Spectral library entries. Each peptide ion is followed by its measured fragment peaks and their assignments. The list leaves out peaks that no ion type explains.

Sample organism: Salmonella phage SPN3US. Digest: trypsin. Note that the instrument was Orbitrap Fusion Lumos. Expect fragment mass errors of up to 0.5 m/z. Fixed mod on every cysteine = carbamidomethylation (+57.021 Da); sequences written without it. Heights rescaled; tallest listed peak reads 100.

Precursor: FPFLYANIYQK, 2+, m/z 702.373
136.19	35 "Imm-Y"
147.22	22 "y1"
217.25	97 "a2"
245.26	100 "b2"
257.22	14 "y2-H2O"
275.26	19 "y2"
392.25	37 "b3"
438.25	40 "y3"
477.32	51 "a4"
505.28	17 "b4"
551.40	12 "y4"
628.77	33 "y10++"
665.33	16 "y5"
736.37	47 "y6"
899.44	92 "y7"
900.41	14 "y7 isotope"
1012.51	56 "y8"
1013.50	12 "y8 isotope"
1159.56	47 "y9"
1160.52	10 "y9 isotope"
Confidence in the match: secure, 99%